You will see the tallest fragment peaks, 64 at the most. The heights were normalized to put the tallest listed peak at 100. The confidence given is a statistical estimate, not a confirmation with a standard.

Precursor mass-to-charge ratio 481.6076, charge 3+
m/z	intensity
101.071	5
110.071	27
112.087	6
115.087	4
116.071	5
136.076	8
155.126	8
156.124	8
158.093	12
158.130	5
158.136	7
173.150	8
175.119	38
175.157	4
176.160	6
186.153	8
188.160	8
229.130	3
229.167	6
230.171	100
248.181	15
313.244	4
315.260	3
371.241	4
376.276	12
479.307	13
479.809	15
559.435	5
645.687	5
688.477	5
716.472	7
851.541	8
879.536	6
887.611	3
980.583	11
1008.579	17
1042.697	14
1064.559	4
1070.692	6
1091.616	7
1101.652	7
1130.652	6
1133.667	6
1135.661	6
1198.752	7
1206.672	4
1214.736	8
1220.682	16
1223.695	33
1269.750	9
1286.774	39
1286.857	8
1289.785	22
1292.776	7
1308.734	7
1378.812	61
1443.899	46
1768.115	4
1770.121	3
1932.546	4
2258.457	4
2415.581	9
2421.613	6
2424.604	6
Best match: [+229.1629]-K[+229.1629]EYEM[+15.9949]LR
Confidence: highly likely, 90%
Next best: none close
Modifications: a TMT 6/10/11-plex tag on the N-terminus, a TMT 6/10/11-plex tag on K1 and oxidation on M5
Formula: C58[13C]8H109N13[15N]2O18S
Calculated mass: 1441.8005 Da
Precursor error: +0.3 ppm
Bonds covered: 4 of 6
Precursor neutral mass: 1441.801 Da
Order taken from the database: K1-E2, M5-L6
Matched peaks: 175.119: y1, 716.472: b2, 879.536: b3, 1008.579: b4, 158.093: y1-NH3, 371.241: y3-CH4SO, 1091.616: b5-CH4SO, 559.435: a1, 688.477: a2, 851.541: a3, 980.583: a4, 112.087: immonium R-NH3, 136.076: immonium Y, 230.171: cleaved tag

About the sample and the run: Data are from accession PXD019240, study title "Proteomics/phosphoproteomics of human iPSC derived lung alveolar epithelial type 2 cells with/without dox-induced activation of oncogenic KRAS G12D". The specimen is from Homo sapiens. Recorded for this sample: strain: iPSC line with NKX2-1 GFP and SFTPC tdTomato reporters; material: iPSC-derived alveolar epithelial type 2 cells; genotype: doxycycline-inducible KRAS G12D in AAVS1; extract: whole proteome; tmt mix: doxycycline vs vehicle. Digestion enzyme: trypsin. Tandem mass spectra were obtained on Q Exactive HF-X. The peak lists were processed by MaxQuant, which moves fragments of known charge to their 1+ m/z.